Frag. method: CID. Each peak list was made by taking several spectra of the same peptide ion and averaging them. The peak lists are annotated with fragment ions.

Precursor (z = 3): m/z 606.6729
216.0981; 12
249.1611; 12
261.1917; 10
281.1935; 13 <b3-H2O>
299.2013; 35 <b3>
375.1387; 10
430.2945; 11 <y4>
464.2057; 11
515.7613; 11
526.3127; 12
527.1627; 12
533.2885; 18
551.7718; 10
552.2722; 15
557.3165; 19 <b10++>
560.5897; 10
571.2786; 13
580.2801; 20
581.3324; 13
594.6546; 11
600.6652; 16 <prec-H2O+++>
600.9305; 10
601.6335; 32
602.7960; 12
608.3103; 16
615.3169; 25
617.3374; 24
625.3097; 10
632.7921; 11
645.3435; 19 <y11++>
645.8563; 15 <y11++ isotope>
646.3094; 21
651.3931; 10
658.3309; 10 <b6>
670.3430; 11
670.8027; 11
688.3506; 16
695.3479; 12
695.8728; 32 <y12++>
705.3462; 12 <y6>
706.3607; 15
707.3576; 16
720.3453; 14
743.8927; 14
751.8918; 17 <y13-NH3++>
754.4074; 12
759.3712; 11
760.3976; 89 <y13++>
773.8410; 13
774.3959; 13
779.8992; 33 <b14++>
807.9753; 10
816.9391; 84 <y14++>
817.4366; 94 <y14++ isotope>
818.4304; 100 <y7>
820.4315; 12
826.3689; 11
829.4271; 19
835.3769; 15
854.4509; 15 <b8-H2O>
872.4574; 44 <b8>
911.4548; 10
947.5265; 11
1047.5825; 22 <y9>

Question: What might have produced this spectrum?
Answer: GKIETELTKIC[+57.0215]DGILK
ID confidence: 99%

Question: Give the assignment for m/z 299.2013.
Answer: That's b3 at m/z 299.2013, in other words the first 3 residues (GKI), charge 1+.

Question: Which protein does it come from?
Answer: 14-3-3-like protein GF14-12 (GRF2, Q01526), residues 93 to 108; number of other genes with the same peptide: 1.

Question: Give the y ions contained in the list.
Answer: y4, y6, y7, y9, y11, y12, y13 and y14.

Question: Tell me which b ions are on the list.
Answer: b3, b6, b8, b10 and b14.